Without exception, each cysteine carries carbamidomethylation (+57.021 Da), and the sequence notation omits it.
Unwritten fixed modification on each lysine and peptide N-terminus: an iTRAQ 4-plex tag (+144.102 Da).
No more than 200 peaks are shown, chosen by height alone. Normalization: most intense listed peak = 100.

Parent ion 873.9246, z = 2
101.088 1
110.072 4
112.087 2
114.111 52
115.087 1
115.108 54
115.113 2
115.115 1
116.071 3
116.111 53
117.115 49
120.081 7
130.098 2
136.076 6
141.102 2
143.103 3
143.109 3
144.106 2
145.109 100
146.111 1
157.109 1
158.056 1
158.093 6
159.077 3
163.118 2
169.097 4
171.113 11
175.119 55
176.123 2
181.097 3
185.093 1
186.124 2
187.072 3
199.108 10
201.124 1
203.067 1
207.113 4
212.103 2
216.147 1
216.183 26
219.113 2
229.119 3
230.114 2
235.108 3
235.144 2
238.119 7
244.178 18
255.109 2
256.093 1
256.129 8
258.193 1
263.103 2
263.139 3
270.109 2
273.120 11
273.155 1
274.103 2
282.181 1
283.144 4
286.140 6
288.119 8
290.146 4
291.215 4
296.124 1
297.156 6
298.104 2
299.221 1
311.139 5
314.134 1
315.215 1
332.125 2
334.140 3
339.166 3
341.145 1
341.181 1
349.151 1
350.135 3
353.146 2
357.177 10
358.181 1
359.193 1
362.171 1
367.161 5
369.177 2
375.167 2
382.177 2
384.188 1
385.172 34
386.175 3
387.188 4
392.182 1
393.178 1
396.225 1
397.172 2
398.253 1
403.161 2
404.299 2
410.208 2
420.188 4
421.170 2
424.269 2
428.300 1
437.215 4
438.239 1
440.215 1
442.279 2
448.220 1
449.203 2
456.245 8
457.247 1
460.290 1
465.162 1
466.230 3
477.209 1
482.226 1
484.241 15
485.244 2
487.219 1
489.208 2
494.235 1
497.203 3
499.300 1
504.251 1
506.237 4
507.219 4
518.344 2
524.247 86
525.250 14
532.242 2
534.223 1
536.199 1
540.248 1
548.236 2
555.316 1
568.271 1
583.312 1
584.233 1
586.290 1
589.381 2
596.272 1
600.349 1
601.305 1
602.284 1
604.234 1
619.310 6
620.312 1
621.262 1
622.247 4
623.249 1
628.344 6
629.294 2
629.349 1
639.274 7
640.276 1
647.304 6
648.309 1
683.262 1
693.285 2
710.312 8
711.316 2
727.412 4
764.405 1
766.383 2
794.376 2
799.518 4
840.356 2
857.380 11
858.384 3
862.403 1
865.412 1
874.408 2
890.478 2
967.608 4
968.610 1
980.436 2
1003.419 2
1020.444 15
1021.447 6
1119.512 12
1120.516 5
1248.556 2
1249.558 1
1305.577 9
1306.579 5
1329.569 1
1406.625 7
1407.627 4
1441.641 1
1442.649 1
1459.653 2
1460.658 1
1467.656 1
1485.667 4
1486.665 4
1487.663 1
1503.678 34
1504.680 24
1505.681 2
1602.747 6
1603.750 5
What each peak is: 175.119 (y1 +R); 290.146 (y2 +D); 437.215 (y3 +F); 524.247 (y4 +S); 639.274 (y5 +D); 710.312 (y6 +A); 857.380 (y7 +F); 1020.444 (y8 +Y); 1119.512 (y9 +V); 1248.556 (y10 +E); 1305.577 (y11 +G); 1406.625 (y12 +T); 1503.678 (y13 +P); 244.178 (b1 +V); 442.279 (b3 +PT); 499.300 (b4 +G); 628.344 (b5 +E); 727.412 (b6 +V); 890.478 (b7 +Y); 157.109 (y1-H2O); 158.093 (y1-NH3); 273.120 (y2-NH3); 420.188 (y3-NH3); 506.237 (y4-H2O); 507.219 (y4-NH3); 621.262 (y5-H2O); 622.247 (y5-NH3); 693.285 (y6-NH3); 840.356 (y7-NH3); 1003.419 (y8-NH3); 1485.667 (y13-H2O); 424.269 (b3-H2O); 216.183 (a1); 600.349 (a5); 865.412 (parent-NH3++); 159.077 (int(TG)); 171.113 (int(PT-CO)); 181.097 (int(PT-H2O)); 187.072 (int(GE)); 199.108 (int(PT)); 201.124 (int(EV-CO)); 203.067 (int(DS)); 207.113 (int(SF-CO)); 219.113 (int(FA)); 229.119 (int(EV)); 235.108 (int(SF)); 235.144 (int(VY-CO)); 238.119 (int(PTG-H2O)); 256.093 (int(ADS-H2O)); 256.129 (int(PTG)); 263.103 (int(FD)); 263.139 (int(VY)); 270.109 (int(TGE-H2O)); 274.103 (int(ADS)); 283.144 (int(YF-CO)); 286.140 (int(GEV)); 288.119 (int(TGE)); 311.139 (int(YF)); 332.125 (int(DSF-H2O)); 334.140 (int(FAD)); 350.135 (int(DSF)); 382.177 (int(YFA)); 385.172 (int(PTGE)); 387.188 (int(TGEV)); 392.182 (int(EVY)); 410.208 (int(VYF)); 421.170 (int(FADS)); 449.203 (int(GEVY)); 465.162 (int(DSFD)); 484.241 (int(PTGEV)); 497.203 (int(YFAD)); 647.304 (int(PTGEVY)); 112.087 (immonium R-NH3); 120.081 (immonium F); 136.076 (immonium Y); 145.109 (whole tag); 114.111 (reporter); 115.108 (reporter); 115.113 (reporter); 115.115 (reporter); 116.111 (reporter); 117.115 (reporter); 146.111 (whole tag iso1); 176.123 (y1 iso1); 386.175 (int(PTGE) iso1); 485.244 (int(PTGEV) iso1); 525.250 (y4 iso1); 623.249 (y5-NH3 iso1); 629.349 (b5 iso1); 640.276 (y5 iso1); 648.309 (int(PTGEVY) iso1); 711.316 (y6 iso1); 858.384 (y7 iso1); 1021.447 (y8 iso1); 1120.516 (y9 iso1); 1249.558 (y10 iso1); 1306.579 (y11 iso1); 1407.627 (y12 iso1); 1486.665 (y13-H2O iso1); 1487.663 (y13-H2O iso2); 1504.680 (y13 iso1); 1505.681 (y13 iso2)
Plausible peptides:
#1 VPTGEVYFADSFDR: high
Chemical formula: C77[13C]3H115N18[15N]O25 | Calculated mass: 1745.8383 Da | Precursor error: -2.1 ppm | Explained intensity: 83% | Backbone bonds with an ion: 13 of 13 | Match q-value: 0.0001 | Observed mass: 1745.835 Da | Peptide ends: one end was not made by the enzyme | Order taken from the database: none

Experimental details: The sample was prepared from Mus musculus. Digested with trypsin. Source instrument: Q Exactive.